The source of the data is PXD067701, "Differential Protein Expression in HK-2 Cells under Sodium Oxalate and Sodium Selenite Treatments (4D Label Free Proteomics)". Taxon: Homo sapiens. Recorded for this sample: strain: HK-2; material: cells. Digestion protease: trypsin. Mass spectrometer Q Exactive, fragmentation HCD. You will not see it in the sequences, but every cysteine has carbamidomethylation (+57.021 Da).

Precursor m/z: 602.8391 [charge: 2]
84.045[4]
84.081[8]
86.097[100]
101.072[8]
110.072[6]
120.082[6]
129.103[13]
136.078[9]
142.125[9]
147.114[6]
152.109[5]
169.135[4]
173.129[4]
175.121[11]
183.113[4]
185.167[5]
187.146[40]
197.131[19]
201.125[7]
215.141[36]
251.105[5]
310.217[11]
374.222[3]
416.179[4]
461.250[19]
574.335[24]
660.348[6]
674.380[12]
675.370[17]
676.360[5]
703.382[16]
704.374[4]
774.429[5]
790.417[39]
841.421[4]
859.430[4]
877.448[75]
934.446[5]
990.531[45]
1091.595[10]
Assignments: 175.12 = y_1 +R, 374.22 = y_3 +QA, 461.25 = y_4 +S, 574.34 = y_5 +L, 703.38 = y_6 +E, 790.42 = y_7 +S, 877.45 = y_8 +S, 990.53 = y_9 +L, 215.14 = b_2 +LT, 859.43 = y_8-H2O, 197.13 = b_2-H2O, 310.22 = b_3-H2O, 187.15 = a_2, 173.13 = int. LS-CO, 183.11 = int. LS-H2O, 201.13 = int. LS, 84.05 = imm E-H2O, 86.10 = imm L/I, 101.07 = imm Q
Top hit: LTLSSELSQAR
Reliability: 99%
Runners-up: none in contention
Formula: C50H89N15O19
Intensity explained: 76%
Source protein: Ezrin (EZR, P15311)
Cleavage: one end was not made by the enzyme
Residues whose order the peaks leave open: L1-T2, Q9-A10